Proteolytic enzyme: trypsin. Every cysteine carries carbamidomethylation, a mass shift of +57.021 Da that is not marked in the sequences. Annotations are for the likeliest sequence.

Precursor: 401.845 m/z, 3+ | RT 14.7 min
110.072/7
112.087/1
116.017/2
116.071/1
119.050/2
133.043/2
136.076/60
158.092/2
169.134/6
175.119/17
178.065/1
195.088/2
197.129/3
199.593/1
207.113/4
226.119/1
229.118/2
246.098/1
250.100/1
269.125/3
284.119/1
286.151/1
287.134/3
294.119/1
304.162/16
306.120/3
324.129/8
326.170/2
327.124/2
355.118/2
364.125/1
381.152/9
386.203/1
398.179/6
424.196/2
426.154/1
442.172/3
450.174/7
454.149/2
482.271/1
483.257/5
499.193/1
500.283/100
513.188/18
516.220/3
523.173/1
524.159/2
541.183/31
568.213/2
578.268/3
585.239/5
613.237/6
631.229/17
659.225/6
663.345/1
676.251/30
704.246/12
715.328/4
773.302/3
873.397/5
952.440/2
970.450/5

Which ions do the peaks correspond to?
175.119 y1
304.162 y2
500.283 y4
663.345 y5
324.129 b3
381.152 b4
541.183 b5
704.246 b6
158.092 y1-NH3
286.151 y2-H2O
287.134 y2-NH3
386.203 y3-NH3
482.271 y4-H2O
483.257 y4-NH3
306.120 b3-H2O
523.173 b5-H2O
513.188 a5
676.251 a6
169.134 int. PV-CO
195.088 int. HG
197.129 int. PV
229.118 int. VE
326.170 int. PVE
355.118 int. HGC
426.154 int. AHGC
110.072 H immonium
112.087 R-NH3 immonium
133.043 C(cam) immonium
136.076 Y immonium

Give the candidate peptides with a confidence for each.
1. DAHGCYPVER (secure, 99%)